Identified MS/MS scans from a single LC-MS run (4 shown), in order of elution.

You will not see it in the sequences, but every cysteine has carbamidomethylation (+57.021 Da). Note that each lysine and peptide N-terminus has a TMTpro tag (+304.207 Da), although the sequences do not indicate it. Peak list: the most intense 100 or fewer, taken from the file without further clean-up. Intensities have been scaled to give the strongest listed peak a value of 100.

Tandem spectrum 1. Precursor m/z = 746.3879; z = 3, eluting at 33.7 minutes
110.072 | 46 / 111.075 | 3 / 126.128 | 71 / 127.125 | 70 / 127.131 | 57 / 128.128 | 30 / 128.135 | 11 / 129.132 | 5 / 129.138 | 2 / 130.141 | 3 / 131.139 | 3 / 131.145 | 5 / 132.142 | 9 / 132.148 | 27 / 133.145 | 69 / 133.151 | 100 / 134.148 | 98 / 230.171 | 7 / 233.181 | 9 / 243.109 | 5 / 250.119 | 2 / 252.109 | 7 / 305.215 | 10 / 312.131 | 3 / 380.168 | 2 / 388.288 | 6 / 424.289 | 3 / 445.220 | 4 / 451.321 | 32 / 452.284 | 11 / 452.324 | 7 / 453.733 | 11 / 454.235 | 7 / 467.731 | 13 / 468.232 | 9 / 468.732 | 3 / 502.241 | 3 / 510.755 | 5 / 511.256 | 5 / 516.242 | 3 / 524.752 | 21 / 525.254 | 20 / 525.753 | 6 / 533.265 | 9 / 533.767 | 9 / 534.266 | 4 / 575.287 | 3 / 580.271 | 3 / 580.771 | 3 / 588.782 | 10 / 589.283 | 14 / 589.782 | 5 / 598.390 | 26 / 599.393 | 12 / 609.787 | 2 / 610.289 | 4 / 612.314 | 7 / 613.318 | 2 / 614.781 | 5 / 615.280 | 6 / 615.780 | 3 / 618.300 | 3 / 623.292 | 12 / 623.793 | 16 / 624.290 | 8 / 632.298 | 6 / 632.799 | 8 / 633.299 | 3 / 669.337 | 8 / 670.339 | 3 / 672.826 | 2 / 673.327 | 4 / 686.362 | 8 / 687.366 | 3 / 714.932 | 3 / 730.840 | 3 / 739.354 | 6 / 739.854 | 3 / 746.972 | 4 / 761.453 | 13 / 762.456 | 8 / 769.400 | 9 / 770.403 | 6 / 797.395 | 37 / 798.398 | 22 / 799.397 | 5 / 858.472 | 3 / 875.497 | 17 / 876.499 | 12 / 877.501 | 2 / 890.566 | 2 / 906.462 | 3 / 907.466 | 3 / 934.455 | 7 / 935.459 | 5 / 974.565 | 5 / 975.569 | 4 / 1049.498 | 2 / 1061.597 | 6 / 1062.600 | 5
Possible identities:
1) FCGQHNQSVNYFK | confident
Matched peaks: 451.321 [y1] | 598.390 [y2] | 761.453 [y3] | 875.497 [y4] | 974.565 [y5] | 1061.597 [y6] | 452.284 [b1] | 612.314 [b2] | 669.337 [b3] | 797.395 [b4] | 934.455 [b5] | 467.731 [b5²⁺] | 524.752 [b6²⁺] | 588.782 [b7²⁺] | 632.298 [b8²⁺] | 858.472 [y4-NH3] | 516.242 [b6-NH3²⁺] | 580.271 [b7-NH3²⁺] | 623.292 [b8-H2O²⁺] | 672.826 [b9-H2O²⁺] | 424.289 [a1] | 769.400 [a4] | 906.462 [a5] | 243.109 [internal NQ] | 252.109 [internal HN] | 380.168 [internal QHN] | 110.072 [imm H] | 305.215 [tag ion] | 126.128 [tag reporter] | 127.125 [tag reporter] | 127.131 [tag reporter] | 128.128 [tag reporter] | 128.135 [tag reporter] | 129.132 [tag reporter] | 129.138 [tag reporter] | 130.141 [tag reporter] | 131.139 [tag reporter] | 131.145 [tag reporter] | 132.142 [tag reporter] | 132.148 [tag reporter] | 133.145 [tag reporter] | 133.151 [tag reporter] | 134.148 [tag reporter] | 111.075 [imm H M+1] | 452.324 [y1 M+1] | 468.232 [b5²⁺ M+1] | 468.732 [b5²⁺ M+2] | 525.254 [b6²⁺ M+1] | 525.753 [b6²⁺ M+2] | 580.771 [b7-NH3²⁺ M+1] | 589.283 [b7²⁺ M+1] | 589.782 [b7²⁺ M+2] | 599.393 [y2 M+1] | 613.318 [b2 M+1] | 623.793 [b8-H2O²⁺ M+1] | 624.290 [b8-H2O²⁺ M+2] | 632.799 [b8²⁺ M+1] | 633.299 [b8²⁺ M+2] | 670.339 [b3 M+1] | 673.327 [b9-H2O²⁺ M+1] | 762.456 [y3 M+1] | 770.403 [a4 M+1] | 798.398 [b4 M+1] | 799.397 [b4 M+2] | 876.499 [y4 M+1] | 877.501 [y4 M+2] | 907.466 [a5 M+1] | 935.459 [b5 M+1] | 975.569 [y5 M+1] | 1062.600 [y6 M+1]

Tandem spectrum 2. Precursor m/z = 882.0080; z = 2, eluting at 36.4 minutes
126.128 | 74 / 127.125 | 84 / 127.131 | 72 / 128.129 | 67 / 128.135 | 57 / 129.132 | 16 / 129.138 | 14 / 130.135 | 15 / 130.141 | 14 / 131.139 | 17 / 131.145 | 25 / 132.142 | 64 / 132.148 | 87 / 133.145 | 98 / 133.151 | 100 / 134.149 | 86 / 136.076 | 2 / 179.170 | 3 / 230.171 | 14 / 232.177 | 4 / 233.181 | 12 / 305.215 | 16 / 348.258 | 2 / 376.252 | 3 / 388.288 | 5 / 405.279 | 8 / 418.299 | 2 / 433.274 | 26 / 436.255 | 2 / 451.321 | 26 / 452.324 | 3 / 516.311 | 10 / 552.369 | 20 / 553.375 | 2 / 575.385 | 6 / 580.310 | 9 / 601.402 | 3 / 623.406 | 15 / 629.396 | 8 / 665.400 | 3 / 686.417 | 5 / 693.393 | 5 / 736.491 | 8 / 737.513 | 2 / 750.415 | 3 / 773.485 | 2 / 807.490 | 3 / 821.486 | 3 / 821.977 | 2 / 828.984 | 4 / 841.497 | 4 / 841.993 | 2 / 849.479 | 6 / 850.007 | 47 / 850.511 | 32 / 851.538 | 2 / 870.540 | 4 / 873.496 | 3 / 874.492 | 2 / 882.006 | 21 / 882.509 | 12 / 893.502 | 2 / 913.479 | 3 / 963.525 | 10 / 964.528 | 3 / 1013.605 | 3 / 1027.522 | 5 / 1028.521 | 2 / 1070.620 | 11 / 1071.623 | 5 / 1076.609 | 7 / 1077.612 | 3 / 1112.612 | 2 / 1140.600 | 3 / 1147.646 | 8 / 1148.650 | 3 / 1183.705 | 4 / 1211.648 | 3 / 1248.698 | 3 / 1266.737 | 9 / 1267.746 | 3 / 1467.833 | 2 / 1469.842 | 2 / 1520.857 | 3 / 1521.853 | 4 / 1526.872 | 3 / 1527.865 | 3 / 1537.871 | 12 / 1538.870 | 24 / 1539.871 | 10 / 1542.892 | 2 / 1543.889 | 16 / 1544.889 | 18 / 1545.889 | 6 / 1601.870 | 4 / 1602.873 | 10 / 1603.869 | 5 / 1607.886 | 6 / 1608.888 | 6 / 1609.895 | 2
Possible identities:
1) QM[+15.9949]IGYNLATK | confident
Matched peaks: 451.321 [y1] | 552.369 [y2] | 623.406 [y3] | 736.491 [y4] | 1013.605 [y6] | 1070.620 [y7] | 1183.705 [y8] | 433.274 [b1] | 580.310 [b2] | 693.393 [b3] | 750.415 [b4] | 913.479 [b5] | 1027.522 [b6] | 1140.600 [b7] | 1211.648 [b8] | 1266.737 [y9-CH4SO] | 516.311 [b2-CH4SO] | 629.396 [b3-CH4SO] | 686.417 [b4-CH4SO] | 849.479 [b5-CH4SO] | 963.525 [b6-CH4SO] | 1076.609 [b7-CH4SO] | 1147.646 [b8-CH4SO] | 1248.698 [b9-CH4SO] | 405.279 [a1] | 665.400 [a3] | 1112.612 [a7] | 850.007 [precursor-CH4SO²⁺] | 873.496 [precursor-NH3²⁺] | 882.006 [precursor²⁺] | 136.076 [imm Y] | 305.215 [tag ion] | 126.128 [tag reporter] | 127.125 [tag reporter] | 127.131 [tag reporter] | 128.129 [tag reporter] | 128.135 [tag reporter] | 129.132 [tag reporter] | 129.138 [tag reporter] | 130.135 [tag reporter] | 130.141 [tag reporter] | 131.139 [tag reporter] | 131.145 [tag reporter] | 132.142 [tag reporter] | 132.148 [tag reporter] | 133.145 [tag reporter] | 133.151 [tag reporter] | 134.149 [tag reporter] | 452.324 [y1 M+1] | 553.375 [y2 M+1] | 850.511 [precursor-CH4SO²⁺ M+1] | 882.509 [precursor²⁺ M+1] | 964.528 [b6-CH4SO M+1] | 1028.521 [b6 M+1] | 1071.623 [y7 M+1] | 1077.612 [b7-CH4SO M+1] | 1148.650 [b8-CH4SO M+1] | 1267.746 [y9-CH4SO M+1]

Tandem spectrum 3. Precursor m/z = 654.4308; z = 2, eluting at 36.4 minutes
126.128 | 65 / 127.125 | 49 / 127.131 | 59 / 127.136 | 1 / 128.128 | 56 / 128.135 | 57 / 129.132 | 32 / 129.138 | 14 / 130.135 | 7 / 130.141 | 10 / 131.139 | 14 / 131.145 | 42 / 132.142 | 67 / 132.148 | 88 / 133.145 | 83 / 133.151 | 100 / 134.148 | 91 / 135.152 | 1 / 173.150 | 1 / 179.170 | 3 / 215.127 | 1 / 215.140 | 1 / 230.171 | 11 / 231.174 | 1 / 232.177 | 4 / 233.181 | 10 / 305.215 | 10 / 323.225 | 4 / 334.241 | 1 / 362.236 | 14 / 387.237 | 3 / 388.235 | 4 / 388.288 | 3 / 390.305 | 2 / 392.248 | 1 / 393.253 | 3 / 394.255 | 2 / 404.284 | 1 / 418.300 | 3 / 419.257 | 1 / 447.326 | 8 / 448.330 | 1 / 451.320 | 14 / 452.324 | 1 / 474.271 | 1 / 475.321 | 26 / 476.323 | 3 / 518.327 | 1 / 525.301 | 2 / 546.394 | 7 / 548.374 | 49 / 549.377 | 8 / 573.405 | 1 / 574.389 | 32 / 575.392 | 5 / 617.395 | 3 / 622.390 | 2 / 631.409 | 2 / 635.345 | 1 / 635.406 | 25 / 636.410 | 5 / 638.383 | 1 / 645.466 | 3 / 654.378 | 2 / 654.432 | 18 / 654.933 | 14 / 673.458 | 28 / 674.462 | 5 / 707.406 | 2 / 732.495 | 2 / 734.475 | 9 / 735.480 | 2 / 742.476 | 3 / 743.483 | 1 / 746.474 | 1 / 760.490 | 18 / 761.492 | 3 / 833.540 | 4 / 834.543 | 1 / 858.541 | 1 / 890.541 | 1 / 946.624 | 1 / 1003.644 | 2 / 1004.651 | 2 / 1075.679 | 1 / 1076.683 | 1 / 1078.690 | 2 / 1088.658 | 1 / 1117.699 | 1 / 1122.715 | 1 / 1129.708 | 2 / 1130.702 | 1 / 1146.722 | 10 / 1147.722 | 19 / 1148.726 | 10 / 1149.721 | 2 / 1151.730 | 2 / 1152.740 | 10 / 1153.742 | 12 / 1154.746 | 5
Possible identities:
1) GLVVSPK | confident
Matched peaks: 451.320 [y1] | 548.374 [y2] | 635.406 [y3] | 734.475 [y4] | 833.540 [y5] | 946.624 [y6] | 362.236 [b1] | 475.321 [b2] | 574.389 [b3] | 673.458 [b4] | 760.490 [b5] | 617.395 [y3-H2O] | 742.476 [b5-H2O] | 334.241 [a1] | 447.326 [a2] | 546.394 [a3] | 645.466 [a4] | 732.495 [a5] | 654.432 [precursor²⁺] | 305.215 [tag ion] | 126.128 [tag reporter] | 127.125 [tag reporter] | 127.131 [tag reporter] | 127.136 [tag reporter] | 128.128 [tag reporter] | 128.135 [tag reporter] | 129.132 [tag reporter] | 129.138 [tag reporter] | 130.135 [tag reporter] | 130.141 [tag reporter] | 131.139 [tag reporter] | 131.145 [tag reporter] | 132.142 [tag reporter] | 132.148 [tag reporter] | 133.145 [tag reporter] | 133.151 [tag reporter] | 134.148 [tag reporter] | 135.152 [tag reporter] | 448.330 [a2 M+1] | 452.324 [y1 M+1] | 476.323 [b2 M+1] | 549.377 [y2 M+1] | 575.392 [b3 M+1] | 636.410 [y3 M+1] | 654.933 [precursor²⁺ M+1] | 674.462 [b4 M+1] | 735.480 [y4 M+1] | 743.483 [b5-H2O M+1] | 761.492 [b5 M+1] | 834.543 [y5 M+1]

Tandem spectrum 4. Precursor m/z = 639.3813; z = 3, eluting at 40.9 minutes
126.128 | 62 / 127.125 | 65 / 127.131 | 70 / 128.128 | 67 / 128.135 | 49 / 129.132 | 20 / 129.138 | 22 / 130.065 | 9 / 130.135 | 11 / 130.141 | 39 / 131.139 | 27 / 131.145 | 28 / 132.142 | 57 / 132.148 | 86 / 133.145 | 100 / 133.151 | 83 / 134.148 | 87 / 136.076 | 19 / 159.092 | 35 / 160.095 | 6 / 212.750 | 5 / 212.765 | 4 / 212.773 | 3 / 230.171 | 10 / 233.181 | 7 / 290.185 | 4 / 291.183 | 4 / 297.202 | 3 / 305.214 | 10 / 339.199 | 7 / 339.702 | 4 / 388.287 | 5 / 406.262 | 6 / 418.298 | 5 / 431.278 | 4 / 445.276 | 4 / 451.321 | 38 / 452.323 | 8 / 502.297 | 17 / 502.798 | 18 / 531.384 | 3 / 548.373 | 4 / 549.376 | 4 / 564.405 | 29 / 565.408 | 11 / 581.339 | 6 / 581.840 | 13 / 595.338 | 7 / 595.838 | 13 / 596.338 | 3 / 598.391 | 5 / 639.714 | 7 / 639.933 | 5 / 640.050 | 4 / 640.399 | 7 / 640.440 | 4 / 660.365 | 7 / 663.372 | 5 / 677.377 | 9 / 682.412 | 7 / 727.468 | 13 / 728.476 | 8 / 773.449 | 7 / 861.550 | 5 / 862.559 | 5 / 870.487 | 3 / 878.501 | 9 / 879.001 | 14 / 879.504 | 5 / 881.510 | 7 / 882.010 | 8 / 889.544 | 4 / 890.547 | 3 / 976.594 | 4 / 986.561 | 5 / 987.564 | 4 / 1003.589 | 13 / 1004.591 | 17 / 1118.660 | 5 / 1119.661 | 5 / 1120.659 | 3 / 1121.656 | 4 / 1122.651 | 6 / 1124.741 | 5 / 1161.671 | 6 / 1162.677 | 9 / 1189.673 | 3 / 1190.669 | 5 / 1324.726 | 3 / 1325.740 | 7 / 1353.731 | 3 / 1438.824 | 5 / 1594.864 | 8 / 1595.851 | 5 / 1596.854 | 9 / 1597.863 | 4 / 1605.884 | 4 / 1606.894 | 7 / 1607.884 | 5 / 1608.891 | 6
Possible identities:
1) RSELVNWYLK | confident
Matched peaks: 451.321 [y1] | 564.405 [y2] | 727.468 [y3] | 339.199 [b3²⁺] | 889.544 [b5] | 445.276 [b5²⁺] | 1003.589 [b6] | 502.297 [b6²⁺] | 1189.673 [b7] | 595.338 [b7²⁺] | 660.365 [b3-NH3] | 773.449 [b4-NH3] | 986.561 [b6-NH3] | 861.550 [a5] | 1161.671 [a7] | 136.076 [imm Y] | 159.092 [imm W] | 305.214 [tag ion] | 126.128 [tag reporter] | 127.125 [tag reporter] | 127.131 [tag reporter] | 128.128 [tag reporter] | 128.135 [tag reporter] | 129.132 [tag reporter] | 129.138 [tag reporter] | 130.135 [tag reporter] | 130.141 [tag reporter] | 131.139 [tag reporter] | 131.145 [tag reporter] | 132.142 [tag reporter] | 132.148 [tag reporter] | 133.145 [tag reporter] | 133.151 [tag reporter] | 134.148 [tag reporter] | 160.095 [imm W M+1] | 339.702 [b3²⁺ M+1] | 452.323 [y1 M+1] | 502.798 [b6²⁺ M+1] | 565.408 [y2 M+1] | 728.476 [y3 M+1] | 862.559 [a5 M+1] | 890.547 [b5 M+1] | 987.564 [b6-NH3 M+1]

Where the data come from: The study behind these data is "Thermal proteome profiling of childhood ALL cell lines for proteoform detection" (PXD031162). Sample organism: Homo sapiens. Cells heated 3 min at 8 temperatures (41–63 °C), freeze-thaw lysis, soluble fraction digested with Lys-C/trypsin, TMTpro 16-plex labeled (two cell lines per set), HiRIEF fractionation (pI 3-10), nanoLC C18 on Q Exactive HF, DDA top5 HCD. Sample details: material: cells; health: childhood B cell precursor acute lymphoblastic leukemia; extract: soluble protein after heat treatment; fraction: 56. The proteins were cleaved with trypsin. The peptide ions were fragmented by HCD; the mass spectrometer was Q Exactive HF.